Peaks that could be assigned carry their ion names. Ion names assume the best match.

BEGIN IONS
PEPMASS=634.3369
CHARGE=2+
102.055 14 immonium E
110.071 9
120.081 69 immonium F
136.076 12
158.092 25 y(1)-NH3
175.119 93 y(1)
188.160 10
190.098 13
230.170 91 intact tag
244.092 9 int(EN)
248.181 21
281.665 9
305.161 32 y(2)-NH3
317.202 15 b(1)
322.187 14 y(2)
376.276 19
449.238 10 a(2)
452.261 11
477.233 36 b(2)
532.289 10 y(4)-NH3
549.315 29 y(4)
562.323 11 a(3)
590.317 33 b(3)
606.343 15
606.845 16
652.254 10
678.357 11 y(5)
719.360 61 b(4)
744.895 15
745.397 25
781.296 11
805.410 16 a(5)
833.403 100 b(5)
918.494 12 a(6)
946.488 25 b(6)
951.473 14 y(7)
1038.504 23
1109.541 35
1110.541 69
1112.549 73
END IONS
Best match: (+229.16)-SC(+57.02)IENIFR 99%
Theoretical neutral mass: 1266.6593 Da
Precursor error: -0.1 ppm
Bond coverage: 7 of 7
Protein match: Inositol-3-phosphate synthase 1 (Isyna1, Q6AYK3)
Residues: 484-491
Species: Rattus norvegicus
Order not fixed by the main ion series: none

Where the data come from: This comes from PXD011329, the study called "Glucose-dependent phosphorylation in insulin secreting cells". The sample comes from Rattus norvegicus. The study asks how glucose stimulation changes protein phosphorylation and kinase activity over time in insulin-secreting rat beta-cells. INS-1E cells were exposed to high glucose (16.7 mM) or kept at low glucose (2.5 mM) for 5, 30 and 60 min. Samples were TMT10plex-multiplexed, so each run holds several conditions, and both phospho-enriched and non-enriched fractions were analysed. The sample: strain: INS-1E; material: cell lysate; medium: Krebs-Ringer bicarbonate HEPES buffer; multiplexed conditions: high glucose 16.7 mM and low glucose 2.5 mM at 5, 30 and 60 min. Proteins were subjected to digestion with trypsin. Spectra from LTQ Orbitrap Elite.